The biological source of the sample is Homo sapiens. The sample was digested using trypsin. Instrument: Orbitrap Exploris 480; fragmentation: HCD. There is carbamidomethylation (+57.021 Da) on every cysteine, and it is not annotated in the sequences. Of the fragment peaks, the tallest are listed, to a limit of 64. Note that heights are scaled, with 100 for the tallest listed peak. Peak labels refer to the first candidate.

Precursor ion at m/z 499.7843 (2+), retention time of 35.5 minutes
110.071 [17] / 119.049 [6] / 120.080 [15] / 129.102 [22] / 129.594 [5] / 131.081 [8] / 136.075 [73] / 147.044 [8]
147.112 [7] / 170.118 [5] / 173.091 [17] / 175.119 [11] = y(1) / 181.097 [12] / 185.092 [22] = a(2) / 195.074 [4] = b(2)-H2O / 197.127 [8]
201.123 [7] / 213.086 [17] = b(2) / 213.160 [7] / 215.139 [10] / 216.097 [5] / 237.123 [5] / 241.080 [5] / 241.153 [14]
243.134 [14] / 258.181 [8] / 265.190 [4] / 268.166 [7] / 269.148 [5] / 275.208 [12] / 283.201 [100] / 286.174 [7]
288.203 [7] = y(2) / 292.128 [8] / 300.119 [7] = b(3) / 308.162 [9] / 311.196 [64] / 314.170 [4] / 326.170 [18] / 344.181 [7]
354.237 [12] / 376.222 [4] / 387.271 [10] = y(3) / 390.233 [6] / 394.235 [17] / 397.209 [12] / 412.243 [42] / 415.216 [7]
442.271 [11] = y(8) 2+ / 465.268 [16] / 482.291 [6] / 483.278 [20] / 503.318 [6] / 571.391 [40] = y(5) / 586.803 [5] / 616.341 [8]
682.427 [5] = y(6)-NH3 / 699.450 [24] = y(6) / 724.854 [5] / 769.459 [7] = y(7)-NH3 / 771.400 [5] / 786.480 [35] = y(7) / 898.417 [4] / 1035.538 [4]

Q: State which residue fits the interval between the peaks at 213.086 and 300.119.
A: The gap amounts to 87.033; the matching residue is serine (S) at residue mass 87.032.

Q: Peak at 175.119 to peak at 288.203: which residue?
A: The gap comes to 113.084. The residue that fits is leucine or isoleucine (L/I), residue mass 113.084.

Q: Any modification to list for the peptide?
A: No, none.

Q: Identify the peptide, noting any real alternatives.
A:
1) DPSQALVLR, probability 0.99

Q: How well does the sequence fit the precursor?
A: The calculated m/z is 499.7851, so the error is -1.6 ppm.

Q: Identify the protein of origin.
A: Ras and Rab interactor-like protein (RINL, Q6ZS11), residues 78 to 86.

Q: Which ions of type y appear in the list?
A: y1, y2, y3, y5, y6, y7 and y8.